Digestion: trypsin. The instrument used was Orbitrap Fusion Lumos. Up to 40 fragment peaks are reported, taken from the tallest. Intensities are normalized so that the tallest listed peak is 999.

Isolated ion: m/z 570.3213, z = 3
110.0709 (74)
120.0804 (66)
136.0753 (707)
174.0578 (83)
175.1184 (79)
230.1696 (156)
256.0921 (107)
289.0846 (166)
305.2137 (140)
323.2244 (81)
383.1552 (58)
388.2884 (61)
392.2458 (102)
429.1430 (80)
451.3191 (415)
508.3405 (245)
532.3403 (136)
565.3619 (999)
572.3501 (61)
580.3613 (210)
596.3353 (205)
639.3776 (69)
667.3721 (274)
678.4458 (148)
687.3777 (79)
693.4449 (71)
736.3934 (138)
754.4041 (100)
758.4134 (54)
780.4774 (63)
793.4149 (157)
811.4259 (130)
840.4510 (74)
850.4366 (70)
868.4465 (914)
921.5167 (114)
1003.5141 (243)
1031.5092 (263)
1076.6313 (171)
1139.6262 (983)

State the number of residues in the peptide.
It contains 12 residues.

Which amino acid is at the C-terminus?
K (lysine).

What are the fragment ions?
imm F = 120.0804, imm Y = 136.0753, whole tag = 305.2137, b1 = 392.2458, y1 = 451.3191, y2 = 508.3405, y3 = 565.3619, b3 = 596.3353, a4 = 639.3776, b4 = 667.3721, y4 = 678.4458, b5-H2O = 736.3934, b5 = 754.4041, b6-H2O = 793.4149, b6 = 811.4259, a7 = 840.4510, b7-H2O = 850.4366, b7 = 868.4465, a8 = 1003.5141, b8 = 1031.5092

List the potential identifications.
(+304.21)-SFGASGGYIGGK(+304.21)
Reliability: 99%

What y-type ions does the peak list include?
y1, y2, y3 and y4.

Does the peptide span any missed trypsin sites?
None present.

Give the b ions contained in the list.
b1, b3, b4, b5, b6, b7 and b8.